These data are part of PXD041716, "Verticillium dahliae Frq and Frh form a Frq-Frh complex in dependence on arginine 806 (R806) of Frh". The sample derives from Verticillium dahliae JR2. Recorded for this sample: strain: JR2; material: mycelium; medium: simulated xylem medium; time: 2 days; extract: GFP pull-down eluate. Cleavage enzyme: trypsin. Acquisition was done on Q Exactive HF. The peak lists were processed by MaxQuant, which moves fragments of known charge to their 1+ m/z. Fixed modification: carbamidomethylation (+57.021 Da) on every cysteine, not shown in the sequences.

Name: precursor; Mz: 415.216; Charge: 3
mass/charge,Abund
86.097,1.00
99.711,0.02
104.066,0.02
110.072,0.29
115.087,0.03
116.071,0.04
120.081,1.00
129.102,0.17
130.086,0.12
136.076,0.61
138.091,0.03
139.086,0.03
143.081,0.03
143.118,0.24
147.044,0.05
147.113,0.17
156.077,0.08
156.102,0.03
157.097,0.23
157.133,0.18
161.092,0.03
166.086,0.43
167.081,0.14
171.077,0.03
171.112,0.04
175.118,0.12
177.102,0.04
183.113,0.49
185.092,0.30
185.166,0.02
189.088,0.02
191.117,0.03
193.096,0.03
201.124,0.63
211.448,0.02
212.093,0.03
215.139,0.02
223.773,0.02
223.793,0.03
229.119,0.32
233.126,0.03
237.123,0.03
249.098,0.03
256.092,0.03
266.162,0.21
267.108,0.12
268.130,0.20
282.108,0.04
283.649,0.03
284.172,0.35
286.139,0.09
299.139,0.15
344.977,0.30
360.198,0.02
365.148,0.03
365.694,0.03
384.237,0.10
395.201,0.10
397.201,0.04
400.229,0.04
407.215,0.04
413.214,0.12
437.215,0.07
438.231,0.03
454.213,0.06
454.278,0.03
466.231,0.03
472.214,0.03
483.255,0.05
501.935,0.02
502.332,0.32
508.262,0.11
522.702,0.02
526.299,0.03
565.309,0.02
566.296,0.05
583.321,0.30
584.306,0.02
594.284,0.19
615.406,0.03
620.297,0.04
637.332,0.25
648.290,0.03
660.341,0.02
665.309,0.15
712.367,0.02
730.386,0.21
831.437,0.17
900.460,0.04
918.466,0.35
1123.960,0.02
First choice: LDPSTFGIEHK - firm, 99%
Mods: none
Elemental formula: C56H86N14O18
Matched intensity: 60%
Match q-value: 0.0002
Measured neutral mass: 1242.626 Da
Order not shown by the fragments: L1-D2, S4-T5
Peak labels: 86.097 is immonium L/I | 120.081 is immonium F | 201.124 is a2 | 918.466 is y8 | 284.172 is y2 | 229.119 is b2 | 185.092 is internal PS | 583.321 is y5 | 110.072 is immonium H | 143.118 is internal GI-CO | 157.097 is internal PS-CO | 730.386 is y6 | 266.162 is y2-H2O | 268.130 is internal PST-H2O | 129.102 is y1-H2O | 147.113 is y1 | 167.081 is internal PS-H2O | 130.086 is y1-NH3 | 267.108 is internal EH | 413.214 is y3 | 508.262 is y9(2+) | 395.201 is y3-H2O | 286.139 is internal PST | 437.215 is internal GIEH | 566.296 is y5-NH3 | 407.215 is y7-H2O(2+) | 171.112 is internal GI | 900.460 is y8-H2O | 249.098 is internal EH-H2O | 283.649 is y5-NH3(2+) | 365.694 is y6(2+) | 171.077 is internal ST-H2O | 526.299 is y4 | 161.092 is internal ST-CO | 565.309 is y5-H2O | 189.088 is internal ST